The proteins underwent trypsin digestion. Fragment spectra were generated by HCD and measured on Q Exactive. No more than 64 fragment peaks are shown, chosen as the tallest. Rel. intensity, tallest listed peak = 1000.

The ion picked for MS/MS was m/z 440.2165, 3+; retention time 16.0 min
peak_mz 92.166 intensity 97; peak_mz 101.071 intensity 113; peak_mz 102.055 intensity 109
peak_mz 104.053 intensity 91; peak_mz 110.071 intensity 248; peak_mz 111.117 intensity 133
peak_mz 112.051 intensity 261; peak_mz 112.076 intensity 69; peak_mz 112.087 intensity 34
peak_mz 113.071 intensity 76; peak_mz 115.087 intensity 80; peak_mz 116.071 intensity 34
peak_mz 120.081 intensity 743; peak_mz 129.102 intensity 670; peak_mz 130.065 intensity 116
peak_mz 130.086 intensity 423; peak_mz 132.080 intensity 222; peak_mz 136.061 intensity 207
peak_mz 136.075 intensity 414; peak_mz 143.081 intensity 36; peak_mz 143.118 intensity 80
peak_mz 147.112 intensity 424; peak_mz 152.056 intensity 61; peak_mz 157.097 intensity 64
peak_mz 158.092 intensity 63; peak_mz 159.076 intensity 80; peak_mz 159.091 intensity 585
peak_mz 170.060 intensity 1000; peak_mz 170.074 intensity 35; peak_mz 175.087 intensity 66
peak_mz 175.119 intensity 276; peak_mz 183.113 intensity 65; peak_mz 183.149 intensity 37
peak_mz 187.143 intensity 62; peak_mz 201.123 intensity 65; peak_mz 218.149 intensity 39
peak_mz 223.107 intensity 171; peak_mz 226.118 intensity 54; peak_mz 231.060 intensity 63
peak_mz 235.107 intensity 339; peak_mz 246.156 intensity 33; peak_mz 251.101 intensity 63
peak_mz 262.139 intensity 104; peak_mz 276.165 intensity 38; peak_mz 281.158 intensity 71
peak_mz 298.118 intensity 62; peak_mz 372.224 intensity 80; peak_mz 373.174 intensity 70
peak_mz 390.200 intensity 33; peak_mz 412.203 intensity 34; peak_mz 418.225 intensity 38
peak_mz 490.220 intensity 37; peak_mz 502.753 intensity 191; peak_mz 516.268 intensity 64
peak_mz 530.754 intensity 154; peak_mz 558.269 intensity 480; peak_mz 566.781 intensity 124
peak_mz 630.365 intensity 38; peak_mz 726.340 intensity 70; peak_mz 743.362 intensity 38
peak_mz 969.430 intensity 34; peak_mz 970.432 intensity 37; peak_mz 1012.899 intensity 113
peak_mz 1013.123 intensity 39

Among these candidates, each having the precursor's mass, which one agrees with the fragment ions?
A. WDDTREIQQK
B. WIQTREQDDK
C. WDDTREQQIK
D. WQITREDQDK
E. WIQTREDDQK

Option: D; peptide: WQITREDQDK. Totals of matched b and y ions: 2 for A, 3 for B, 2 for C, 5 for D and 3 for E.

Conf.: secure, 99%
Assigned peaks: 147.112 = y1, 262.139 = y2, 390.200 = y3, 502.753 = y8^2, 566.781 = y9^2, 129.102 = y1-H2O, 130.086 = y1-NH3, 373.174 = y3-NH3, 558.269 = y9-NH3^2, 298.118 = b2-NH3, 101.071 = imm Q, 102.055 = imm E, 112.087 = imm R-NH3, 159.091 = imm W